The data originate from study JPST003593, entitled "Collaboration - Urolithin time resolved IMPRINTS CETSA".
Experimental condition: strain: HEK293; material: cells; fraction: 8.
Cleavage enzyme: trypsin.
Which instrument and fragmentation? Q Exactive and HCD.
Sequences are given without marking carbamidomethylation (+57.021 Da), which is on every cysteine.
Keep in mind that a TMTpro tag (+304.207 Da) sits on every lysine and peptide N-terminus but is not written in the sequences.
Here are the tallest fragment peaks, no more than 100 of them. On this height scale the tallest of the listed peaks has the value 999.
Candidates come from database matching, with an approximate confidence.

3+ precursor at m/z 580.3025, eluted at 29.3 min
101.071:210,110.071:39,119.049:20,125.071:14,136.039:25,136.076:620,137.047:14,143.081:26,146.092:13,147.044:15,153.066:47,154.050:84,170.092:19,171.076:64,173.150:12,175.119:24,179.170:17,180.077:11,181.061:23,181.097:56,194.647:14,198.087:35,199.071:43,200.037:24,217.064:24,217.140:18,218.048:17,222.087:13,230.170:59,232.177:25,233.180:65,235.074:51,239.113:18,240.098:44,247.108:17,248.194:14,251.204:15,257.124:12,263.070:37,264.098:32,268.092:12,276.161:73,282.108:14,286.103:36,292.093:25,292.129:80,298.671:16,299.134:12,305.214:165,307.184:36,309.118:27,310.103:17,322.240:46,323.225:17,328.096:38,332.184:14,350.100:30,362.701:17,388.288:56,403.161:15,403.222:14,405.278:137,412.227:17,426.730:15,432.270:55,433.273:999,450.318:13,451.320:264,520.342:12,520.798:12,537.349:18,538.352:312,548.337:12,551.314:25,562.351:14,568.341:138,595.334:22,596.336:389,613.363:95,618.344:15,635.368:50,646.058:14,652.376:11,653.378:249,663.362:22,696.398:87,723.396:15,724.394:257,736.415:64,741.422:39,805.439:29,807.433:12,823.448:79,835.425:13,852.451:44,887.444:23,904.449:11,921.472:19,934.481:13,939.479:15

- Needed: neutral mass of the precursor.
  Computed: 1737.886 Da. Method: (m/z − 1.00728) × 3.

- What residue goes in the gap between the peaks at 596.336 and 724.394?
  The difference is 128.058, which corresponds to glutamine (Q), residue mass 128.059.

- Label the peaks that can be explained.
  * 101.071 = imm Q
* 136.076 = imm Y
* 217.064 = internal SM(ox)-18
* 235.074 = internal SM(ox)
* 257.124 = internal QQ
* 263.070 = internal M(ox)D
* 292.129 = internal YQ
* 305.214 = whole tag
* 350.100 = internal SM(ox)D
* 405.278 = a1
* 433.273 = b1
* 451.320 = y1
* 520.342 = y2-18
* 538.352 = y2
* 568.341 = a2
* 596.336 = b2
* 635.368 = y3-18
* 653.378 = y3
* 696.398 = a3
* 724.394 = b3
* 736.415 = y4-64
* 823.448 = y5-64
* 835.425 = b4-17
* 852.451 = b4
* 887.444 = y5
* 921.472 = b5-18
* 939.479 = b5

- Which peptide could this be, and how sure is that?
  QYQQSM(ox)DSK (confidence 0.99)

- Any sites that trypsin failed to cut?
  No, none.

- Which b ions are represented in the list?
  b1, b2, b3, b4 and b5.